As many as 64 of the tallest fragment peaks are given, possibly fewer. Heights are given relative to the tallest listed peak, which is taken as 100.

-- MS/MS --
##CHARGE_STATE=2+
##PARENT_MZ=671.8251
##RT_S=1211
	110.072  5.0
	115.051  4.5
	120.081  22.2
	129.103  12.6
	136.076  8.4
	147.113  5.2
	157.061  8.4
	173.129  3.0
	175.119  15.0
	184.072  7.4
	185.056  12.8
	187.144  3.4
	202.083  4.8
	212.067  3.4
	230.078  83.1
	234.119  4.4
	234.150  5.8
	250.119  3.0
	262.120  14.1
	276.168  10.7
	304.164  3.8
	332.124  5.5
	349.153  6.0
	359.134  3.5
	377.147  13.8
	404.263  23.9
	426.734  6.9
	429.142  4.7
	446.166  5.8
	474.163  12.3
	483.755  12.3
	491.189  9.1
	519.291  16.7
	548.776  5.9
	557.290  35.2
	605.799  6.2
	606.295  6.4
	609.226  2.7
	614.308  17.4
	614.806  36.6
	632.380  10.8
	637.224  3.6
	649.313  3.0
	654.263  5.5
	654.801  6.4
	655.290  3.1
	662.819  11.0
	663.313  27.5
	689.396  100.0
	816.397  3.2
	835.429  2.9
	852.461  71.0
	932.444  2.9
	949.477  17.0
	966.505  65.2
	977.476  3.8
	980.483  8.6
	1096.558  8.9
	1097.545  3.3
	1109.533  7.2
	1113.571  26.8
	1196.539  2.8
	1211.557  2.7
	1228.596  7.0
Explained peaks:
immonium F: 120.08
immonium Y: 136.08
y1: 175.12
a2: 202.08
b2-H2O: 212.07
b2: 230.08
internal-FN: 262.12
y2: 276.17
a3: 349.15
b3-H2O: 359.13
b3: 377.15
y3: 404.26
y7++: 426.73
b4-NH3: 474.16
y8++: 483.76
b4: 491.19
y4: 519.29
y9-NH3++: 548.78
y9++: 557.29
y10-H2O++: 605.80
y10-NH3++: 606.30
y10++: 614.81
y5: 632.38
b5-NH3: 637.22
precursor-H2O++: 662.82
precursor-NH3++: 663.31
y6: 689.40
y7-NH3: 835.43
y7: 852.46
y8-NH3: 949.48
y8: 966.51
y9: 1113.57
y10: 1228.60
Candidates:
#1 NN[+0.9840]FNYGLDKTR, 85%
#2 N[+0.9840]NFNYGLDKTR, 10%
Monoisotopic mass: 1341.6313 Da
Intensity explained: 80%
Measured neutral mass: 1341.636 Da
Order not fixed by the main ion series: none

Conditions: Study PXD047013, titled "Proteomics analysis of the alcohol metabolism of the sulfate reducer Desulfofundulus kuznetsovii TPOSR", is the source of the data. Sample from Desulfofundulus sp. TPOSR. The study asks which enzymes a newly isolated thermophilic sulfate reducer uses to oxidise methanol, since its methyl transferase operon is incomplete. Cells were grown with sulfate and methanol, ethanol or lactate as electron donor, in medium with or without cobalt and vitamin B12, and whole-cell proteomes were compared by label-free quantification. Conditions of this sample: strain: TPOSR (DSM 110707); genome: GCF_011393055.1; material: cells; treatment: lactate (20 mM) as electron donor; time: mid-exponential phase. Cleavage enzyme: trypsin. Instrument = Orbitrap Exploris 480; fragmentation = HCD.